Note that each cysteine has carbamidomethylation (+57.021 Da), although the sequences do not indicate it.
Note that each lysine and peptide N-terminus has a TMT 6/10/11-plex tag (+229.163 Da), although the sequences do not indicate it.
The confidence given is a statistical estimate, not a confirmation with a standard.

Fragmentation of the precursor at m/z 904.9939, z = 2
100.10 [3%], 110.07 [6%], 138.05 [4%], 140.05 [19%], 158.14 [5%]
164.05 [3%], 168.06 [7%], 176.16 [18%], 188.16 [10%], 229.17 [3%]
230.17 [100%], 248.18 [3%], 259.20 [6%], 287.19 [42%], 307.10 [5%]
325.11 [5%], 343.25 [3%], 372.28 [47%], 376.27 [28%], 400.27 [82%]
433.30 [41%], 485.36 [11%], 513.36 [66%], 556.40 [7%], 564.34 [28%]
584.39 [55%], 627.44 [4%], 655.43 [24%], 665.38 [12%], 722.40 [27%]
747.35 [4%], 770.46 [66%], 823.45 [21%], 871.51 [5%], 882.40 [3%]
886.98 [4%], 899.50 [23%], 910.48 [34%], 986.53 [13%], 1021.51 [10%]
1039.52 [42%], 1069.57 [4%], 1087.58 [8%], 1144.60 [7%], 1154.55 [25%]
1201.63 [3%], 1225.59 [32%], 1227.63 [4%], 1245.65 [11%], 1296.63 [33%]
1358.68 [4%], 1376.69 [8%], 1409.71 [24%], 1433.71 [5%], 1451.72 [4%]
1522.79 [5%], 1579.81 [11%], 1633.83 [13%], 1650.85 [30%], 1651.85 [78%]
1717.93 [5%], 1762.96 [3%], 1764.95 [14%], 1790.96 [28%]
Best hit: GILAADESTGTMGK
Confidence: 99%
PTMs: only the fixed ones | Chemical formula: C71[13C]8H135N17[15N]2O26S | Calculated monoisotopic mass: 1807.9755 Da | Bond coverage: 13 of 13 | Source protein: Fructose-bisphosphate aldolase (NEMVEDRAFT_v1g244812, A7SF13)
Fragment matches:
230.17  tag ion
259.20  a1
287.19  b1
372.28  a2
376.27  y1
400.27  b2
433.30  y2
485.36  a3
513.36  b3
556.40  a4
564.34  y3
584.39  b4
627.44  a5
655.43  b5
665.38  y4
722.40  y5
770.46  b6
823.45  y6
871.51  a7
899.50  b7
910.48  y7
986.53  b8
1021.51  y8-H2O
1039.52  y8
1069.57  b9-H2O
1087.58  b9
1144.60  b10
1154.55  y9
1225.59  y10
1227.63  b11-H2O
1245.65  b11
1296.63  y11
1358.68  b12-H2O
1376.69  b12
1409.71  y12
1433.71  b13
1522.79  y13

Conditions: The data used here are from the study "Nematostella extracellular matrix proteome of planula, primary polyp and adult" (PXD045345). The material is from Nematostella vectensis. Sample details: material: decellularized mesoglea (extracellular matrix). Digestion: trypsin. The instrument in this experiment was Q Exactive.